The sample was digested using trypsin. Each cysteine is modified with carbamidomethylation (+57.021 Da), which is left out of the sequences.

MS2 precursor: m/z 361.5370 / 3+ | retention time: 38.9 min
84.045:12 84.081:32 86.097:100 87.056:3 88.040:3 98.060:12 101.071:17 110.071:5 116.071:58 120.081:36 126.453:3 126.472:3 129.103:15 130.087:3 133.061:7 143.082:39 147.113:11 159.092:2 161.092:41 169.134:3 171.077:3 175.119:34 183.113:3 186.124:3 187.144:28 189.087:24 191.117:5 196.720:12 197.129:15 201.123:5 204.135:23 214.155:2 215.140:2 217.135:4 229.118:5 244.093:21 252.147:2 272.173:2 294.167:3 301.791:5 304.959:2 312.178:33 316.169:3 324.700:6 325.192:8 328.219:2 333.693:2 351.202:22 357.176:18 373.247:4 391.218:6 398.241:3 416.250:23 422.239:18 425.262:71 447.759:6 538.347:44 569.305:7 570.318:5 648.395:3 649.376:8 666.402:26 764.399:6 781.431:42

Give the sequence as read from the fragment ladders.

Neutral precursor mass: 1081.589 Da, from m/z 361.5370 at charge 3+.

Starting from water plus a proton (19.018), the y series reads from the C-terminus:
y1 175.119: +156.101 = R
y2 312.178: +137.059 = H
y3 425.262: +113.084 = L/I
y4 538.347: +113.085 = L/I
y5 666.402: +128.055 = Q
y6 781.431: +115.029 = D
MH+ - last y ion: 301.17 = a gap, left open

From these steps alone: [gap 301.17]DQLLHR. L = Leu or Ile.

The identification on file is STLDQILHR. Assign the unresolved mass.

The gap of 301.17 is STL, calculated 301.164.
Whole peptide: calculated 1081.588 Da, measured 1081.589.

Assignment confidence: 99%
Peak labels: y1 175.12; y2 312.18; y3 425.26; y4 538.35; y5 666.40; y6 781.43; y6²⁺ 391.22; y7²⁺ 447.76; b2 189.09; y2-H2O 294.17; y5-NH3 649.38; y5-NH3²⁺ 325.19; y6-NH3 764.40; b2-H2O 171.08; a2 161.09; internal TL-CO 187.14; internal TL-H2O 197.13; internal LD-CO 201.12; internal TL 215.14; internal LD 229.12; internal DQ 244.09; internal LDQ 357.18; Imm-Q-NH3 84.05; Imm-L/I 86.10; Imm-D 88.04; Imm-Q 101.07; Imm-H 110.07
Probable second peptide in the scan: KSSLPFAFGK, 3+, precursor 361.21. Ions: y1 147.11; y2 204.14; y3 351.20; b4 416.25; y4 422.24; y5 569.31